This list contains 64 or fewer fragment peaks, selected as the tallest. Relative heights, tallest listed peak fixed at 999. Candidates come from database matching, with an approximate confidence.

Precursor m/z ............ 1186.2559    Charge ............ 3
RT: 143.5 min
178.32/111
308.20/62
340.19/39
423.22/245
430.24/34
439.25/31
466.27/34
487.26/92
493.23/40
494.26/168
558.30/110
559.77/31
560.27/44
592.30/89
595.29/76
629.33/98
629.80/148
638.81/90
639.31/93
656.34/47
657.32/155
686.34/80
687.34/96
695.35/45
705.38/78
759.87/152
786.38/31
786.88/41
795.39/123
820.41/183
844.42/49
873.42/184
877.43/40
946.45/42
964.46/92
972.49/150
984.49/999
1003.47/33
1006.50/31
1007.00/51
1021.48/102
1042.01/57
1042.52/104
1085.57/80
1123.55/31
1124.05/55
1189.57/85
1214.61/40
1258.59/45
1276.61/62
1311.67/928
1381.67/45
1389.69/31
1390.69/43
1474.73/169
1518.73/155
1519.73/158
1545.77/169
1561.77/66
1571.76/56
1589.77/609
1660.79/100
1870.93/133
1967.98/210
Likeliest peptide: HAHFVLDGSGPASLEAPPLDAYPEIVWEAGPSAR - near certain
Chemical formula: C162H238N42O49 | Monoisotopic mass: 3555.7423 Da | Precursor error: +1.0 ppm | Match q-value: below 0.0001 | Precursor neutral mass: 3555.746 Da
Assignments: 430.24 y4; 487.26 y5; 558.30 y6; 687.34 y7; 873.42 y8; 972.49 y9; 1085.57 y10; 1214.61 y11; 1311.67 y12; 656.34 y12 2+; 1474.73 y13; 1545.77 y14; 1660.79 y15; 1870.93 y17; 1967.98 y18; 984.49 y18 2+; 493.23 b4; 592.30 b5; 705.38 b6; 820.41 b7; 877.43 b8; 964.46 b9; 1021.48 b10; 559.77 b11 2+; 1189.57 b12; 595.29 b12 2+; 1276.61 b13; 638.81 b13 2+; 1389.69 b14; 695.35 b14 2+; 1518.73 b15; 759.87 b15 2+; 1589.77 b16; 795.39 b16 2+; 1006.50 b20 2+; 1042.01 b21 2+; 1123.55 b22 2+; 946.45 b9-H2O; 1003.47 b10-H2O; 1258.59 b13-H2O; 629.80 b13-H2O 2+; 686.34 b14-H2O 2+; 1571.76 b16-H2O; 786.38 b16-H2O 2+; 1561.77 a16; 308.20 PPL internal; 340.19 PEI internal; 423.22 PPLD internal; 439.25 PEIV internal; 494.26 PPLDA internal; 560.27 PLDAY internal; 657.32 PPLDAY internal; 639.31 b13 2+ iso1; 786.88 b16-H2O 2+ iso1; 1007.00 b20 2+ iso1; 1042.52 b21 2+ iso1; 1124.05 b22 2+ iso1; 1390.69 b14 iso1; 1519.73 b15 iso1

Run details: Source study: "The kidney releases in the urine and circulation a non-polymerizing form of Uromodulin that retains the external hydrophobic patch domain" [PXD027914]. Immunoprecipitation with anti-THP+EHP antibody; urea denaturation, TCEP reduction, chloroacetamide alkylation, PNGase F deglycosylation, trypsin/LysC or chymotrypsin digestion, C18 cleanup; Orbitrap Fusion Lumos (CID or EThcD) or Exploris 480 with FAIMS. Conditions of this sample: organism: Homo sapiens; method: Orbitrap Fusion Lumos, trypsin digest, EThcD. Cleavage enzyme: trypsin. These are HCD spectra.